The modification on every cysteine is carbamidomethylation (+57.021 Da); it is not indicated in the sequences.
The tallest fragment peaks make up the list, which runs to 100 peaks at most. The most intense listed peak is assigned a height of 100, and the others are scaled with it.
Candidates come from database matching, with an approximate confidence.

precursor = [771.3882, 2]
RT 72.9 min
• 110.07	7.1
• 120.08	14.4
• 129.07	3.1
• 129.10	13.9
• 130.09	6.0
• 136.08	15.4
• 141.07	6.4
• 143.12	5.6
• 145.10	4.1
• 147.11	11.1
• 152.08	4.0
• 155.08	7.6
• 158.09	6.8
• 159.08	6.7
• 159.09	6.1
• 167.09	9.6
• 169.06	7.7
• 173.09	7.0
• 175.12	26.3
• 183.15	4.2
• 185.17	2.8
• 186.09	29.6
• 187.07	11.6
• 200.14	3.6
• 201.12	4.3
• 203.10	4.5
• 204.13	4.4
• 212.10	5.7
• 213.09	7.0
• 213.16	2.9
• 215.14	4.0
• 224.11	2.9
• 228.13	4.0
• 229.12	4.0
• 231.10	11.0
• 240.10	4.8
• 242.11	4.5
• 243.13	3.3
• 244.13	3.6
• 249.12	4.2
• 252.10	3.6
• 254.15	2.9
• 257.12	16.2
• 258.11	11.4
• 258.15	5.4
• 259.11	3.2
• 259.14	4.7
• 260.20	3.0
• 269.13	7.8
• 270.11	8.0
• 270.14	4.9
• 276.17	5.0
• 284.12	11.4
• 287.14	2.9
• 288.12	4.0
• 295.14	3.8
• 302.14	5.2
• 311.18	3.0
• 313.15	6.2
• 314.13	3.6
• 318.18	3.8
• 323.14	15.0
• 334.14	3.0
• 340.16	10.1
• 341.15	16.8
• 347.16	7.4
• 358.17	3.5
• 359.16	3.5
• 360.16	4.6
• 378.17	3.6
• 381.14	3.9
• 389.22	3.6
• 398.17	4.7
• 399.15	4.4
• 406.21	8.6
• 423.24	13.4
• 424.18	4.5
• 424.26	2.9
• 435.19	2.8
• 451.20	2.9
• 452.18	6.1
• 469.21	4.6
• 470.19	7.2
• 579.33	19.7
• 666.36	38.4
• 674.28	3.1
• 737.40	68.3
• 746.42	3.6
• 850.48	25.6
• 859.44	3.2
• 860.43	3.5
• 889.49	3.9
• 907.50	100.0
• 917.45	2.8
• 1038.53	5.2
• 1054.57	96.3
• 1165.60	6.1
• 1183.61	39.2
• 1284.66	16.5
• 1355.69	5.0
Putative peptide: ANATEFGLASGVFTR with an M+1 precursor [90%]
PTMs: none | Molecular formula: C68H105N19O22 | Calculated mass: 1539.7682 Da | Share of listed intensity explained: 72% | Bonds covered: 12 of 14 | Protein: Cytosolic 10-formyltetrahydrofolate dehydrogenase (ALDH1L1, O75891) | Measured neutral mass: 1540.762 Da (M+1 peak) | Order not shown by the fragments: A1-N2, G11-V12
Fragment matches: 175.12 y1+, 276.17 y2+, 423.24 y3+, 579.33 y5+, 666.36 y6+, 737.40 y7+, 850.48 y8+, 907.50 y9+, 1054.57 y10+, 1183.61 y11+, 1284.66 y12+, 1355.69 y13+, 186.09 b2+, 257.12 b3+, 358.17 b4+, 259.14 y2-NH3+, 406.21 y3-NH3+, 889.49 y9-H2O+, 1165.60 y11-H2O+, 169.06 b2-NH3+, 240.10 b3-NH3+, 340.16 b4-H2O+, 341.15 b4-NH3+, 469.21 b5-H2O+, 470.19 b5-NH3+, 674.28 b7-NH3+, 158.09 a2+, 141.07 int AS-H2O, 145.10 int AT-CO, 155.08 int AT-H2O, 159.08 int AS, 173.09 int AT, 203.10 int TE-CO, 213.09 int TE-H2O, 231.10 int TE, 244.13 int SGV, 249.12 int FT, 269.13 int NAT-H2O, 284.12 int ATE-H2O, 287.14 int NAT, 302.14 int ATE, 318.18 int FGL, 334.14 int EFG, 360.16 int TEF-H2O, 378.17 int TEF, 389.22 int FGLA, 435.19 int TEFG, 120.08 imm. F

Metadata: The sample analysed here came from Homo sapiens. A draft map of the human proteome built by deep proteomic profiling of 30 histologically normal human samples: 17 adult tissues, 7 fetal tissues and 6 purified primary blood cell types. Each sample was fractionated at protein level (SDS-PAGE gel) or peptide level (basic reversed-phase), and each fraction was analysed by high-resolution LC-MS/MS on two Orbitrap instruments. Enzymatic digestion was performed using trypsin. Precursors were fragmented using HCD.